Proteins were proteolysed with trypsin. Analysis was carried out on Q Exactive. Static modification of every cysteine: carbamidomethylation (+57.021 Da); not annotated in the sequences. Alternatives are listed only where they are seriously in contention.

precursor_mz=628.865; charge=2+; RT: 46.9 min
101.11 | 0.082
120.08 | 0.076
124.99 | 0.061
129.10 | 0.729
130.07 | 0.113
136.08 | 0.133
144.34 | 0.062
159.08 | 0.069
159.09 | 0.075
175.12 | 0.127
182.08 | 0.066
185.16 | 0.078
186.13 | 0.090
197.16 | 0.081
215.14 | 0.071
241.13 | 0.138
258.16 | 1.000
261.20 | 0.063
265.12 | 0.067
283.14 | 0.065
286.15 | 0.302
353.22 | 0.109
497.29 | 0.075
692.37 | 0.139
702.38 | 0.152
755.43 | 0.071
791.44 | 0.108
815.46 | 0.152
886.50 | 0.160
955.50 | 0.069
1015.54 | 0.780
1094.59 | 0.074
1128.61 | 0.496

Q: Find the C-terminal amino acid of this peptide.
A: That is arginine (R).

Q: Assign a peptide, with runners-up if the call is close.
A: KLEALLVEGER
Estimated probability: 0.99

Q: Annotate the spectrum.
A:
- 101.11: a1
- 175.12: y1
- 353.22: b3-H2O
- 702.38: y6
- 815.46: y7
- 886.50: y8
- 1015.54: y9
- 1128.61: y10